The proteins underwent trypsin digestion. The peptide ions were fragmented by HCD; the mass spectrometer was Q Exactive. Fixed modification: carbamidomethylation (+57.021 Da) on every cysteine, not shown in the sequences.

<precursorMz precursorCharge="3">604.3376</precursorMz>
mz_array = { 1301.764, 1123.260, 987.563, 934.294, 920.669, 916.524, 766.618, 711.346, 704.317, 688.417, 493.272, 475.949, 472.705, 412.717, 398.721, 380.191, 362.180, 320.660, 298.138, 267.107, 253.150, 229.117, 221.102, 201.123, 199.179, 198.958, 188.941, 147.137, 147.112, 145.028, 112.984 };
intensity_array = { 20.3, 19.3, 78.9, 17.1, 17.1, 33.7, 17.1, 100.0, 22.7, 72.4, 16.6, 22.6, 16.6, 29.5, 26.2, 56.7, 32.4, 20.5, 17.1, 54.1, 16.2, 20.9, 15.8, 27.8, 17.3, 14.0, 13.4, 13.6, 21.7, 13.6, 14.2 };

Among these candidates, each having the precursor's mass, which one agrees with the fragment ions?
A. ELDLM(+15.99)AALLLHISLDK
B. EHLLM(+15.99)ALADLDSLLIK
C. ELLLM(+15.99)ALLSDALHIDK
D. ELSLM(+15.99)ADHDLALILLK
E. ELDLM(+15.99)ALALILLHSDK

Answer: B
Matched b and y ions stand at 1 for A, 10 for B, 1 for C, 1 for D and 1 for E.

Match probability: 0.99
Peak labels: [(147.11, "y1"), (688.42, "y6"), (916.52, "y8"), (987.56, "y9"), (267.11, "b2"), (380.19, "b3"), (493.27, "b4"), (320.66, "b5²⁺"), (711.35, "b6"), (412.72, "b7²⁺"), (362.18, "b3-H2O"), (201.12, "internal SL"), (229.12, "internal DL")]